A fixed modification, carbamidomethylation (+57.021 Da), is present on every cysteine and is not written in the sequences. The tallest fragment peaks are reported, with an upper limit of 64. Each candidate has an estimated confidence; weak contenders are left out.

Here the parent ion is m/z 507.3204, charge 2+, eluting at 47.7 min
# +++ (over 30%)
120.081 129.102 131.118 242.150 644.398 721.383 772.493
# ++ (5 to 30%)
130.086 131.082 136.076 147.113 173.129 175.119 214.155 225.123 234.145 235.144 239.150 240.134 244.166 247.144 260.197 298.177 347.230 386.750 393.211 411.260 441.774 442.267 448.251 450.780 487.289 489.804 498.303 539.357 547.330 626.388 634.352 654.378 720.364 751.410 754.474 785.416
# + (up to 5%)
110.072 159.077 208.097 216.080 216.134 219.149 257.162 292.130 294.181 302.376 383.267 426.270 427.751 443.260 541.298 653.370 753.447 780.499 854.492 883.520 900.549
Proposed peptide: LQKPSLLSK [99%]
Theoretical neutral mass: 1012.6281 Da; Mass error: -1.8 ppm; Matched intensity: 54%; Bonds covered: 6 of 8; Protein's organism: Homo sapiens; Measured neutral mass: 1012.626 Da; Order not shown by the fragments: P4-L6
Assigned peaks:
129.102 y1-H2O
130.086 y1-NH3
147.113 y1
214.155 a2
216.134 y2-H2O
225.123 b2-NH3
234.145 y2
242.150 b2
257.162 QK internal
298.177 PSL internal
347.230 y3
386.750 y7^2+
411.260 PSLL internal
426.270 KPSL internal
441.774 y8-H2O^2+
442.267 y8-NH3^2+
450.780 y8^2+
626.388 y6-H2O
644.398 y6
772.493 y7
780.499 b7
883.520 y8-NH3
900.549 y8

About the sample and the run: The sample was sourced from Homo sapiens. Experimental condition: material: cultured breast cancer cells. Enzymatic digestion was performed using trypsin. Fragmentation technique: HCD.